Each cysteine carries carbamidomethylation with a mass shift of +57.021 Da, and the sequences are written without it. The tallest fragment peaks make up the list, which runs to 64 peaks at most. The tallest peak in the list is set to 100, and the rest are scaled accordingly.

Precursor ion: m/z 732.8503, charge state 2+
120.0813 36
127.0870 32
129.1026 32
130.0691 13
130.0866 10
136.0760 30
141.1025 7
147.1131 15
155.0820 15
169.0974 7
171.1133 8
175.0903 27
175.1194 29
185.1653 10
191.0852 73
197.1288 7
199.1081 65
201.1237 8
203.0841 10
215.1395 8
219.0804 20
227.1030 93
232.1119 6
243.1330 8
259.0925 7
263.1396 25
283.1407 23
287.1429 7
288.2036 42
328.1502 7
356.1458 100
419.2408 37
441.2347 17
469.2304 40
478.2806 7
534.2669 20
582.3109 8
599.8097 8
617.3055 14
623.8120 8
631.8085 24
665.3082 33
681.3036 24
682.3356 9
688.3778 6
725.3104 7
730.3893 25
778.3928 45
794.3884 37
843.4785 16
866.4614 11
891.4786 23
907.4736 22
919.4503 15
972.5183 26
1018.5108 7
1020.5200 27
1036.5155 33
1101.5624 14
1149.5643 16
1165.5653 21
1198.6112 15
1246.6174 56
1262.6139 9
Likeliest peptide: MAPEEIIM[Oxidation]DRPF (tentative); alternatively M[Oxidation]APEEIIMDRPF (tentative)
The peaks do not settle the modification site.
From protein: Plasminogen activator inhibitor 1 (SERPINE1, P05121)
Residues: 370-381
Precursor neutral mass: 1463.686 Da
Matched peaks under the best match: 263.1396 (y2+) | 419.2408 (y3+) | 534.2669 (y4+) | 681.3036 (y5+) | 794.3884 (y6+) | 907.4736 (y7+) | 1036.5155 (y8+) | 1165.5653 (y9+) | 1262.6139 (y10+) | 631.8085 (y10++) | 203.0841 (b2+) | 617.3055 (y5-CH4SO+) | 730.3893 (y6-CH4SO+) | 843.4785 (y7-CH4SO+) | 972.5183 (y8-CH4SO+) | 1018.5108 (y8-H2O+) | 1101.5624 (y9-CH4SO+) | 1198.6112 (y10-CH4SO+) | 599.8097 (y10-CH4SO++) | 175.0903 (a2+) | 356.1458 (PEE internal) | 469.2304 (PEEI internal) | 582.3109 (PEEII internal) | 120.0813 (F immonium)

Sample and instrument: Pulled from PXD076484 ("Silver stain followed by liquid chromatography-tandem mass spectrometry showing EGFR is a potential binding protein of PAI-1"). Organism: Homo sapiens. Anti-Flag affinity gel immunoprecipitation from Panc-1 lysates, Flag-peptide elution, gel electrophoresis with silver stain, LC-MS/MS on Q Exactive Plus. Sample details: strain: Panc-1; material: pancreatic ductal adenocarcinoma cells; treatment: pull-down with bait Flag-PAI-1; extract: anti-Flag immunoprecipitate. The digesting enzyme was trypsin. Tandem mass spectra were obtained on Q Exactive Plus by means of HCD fragmentation.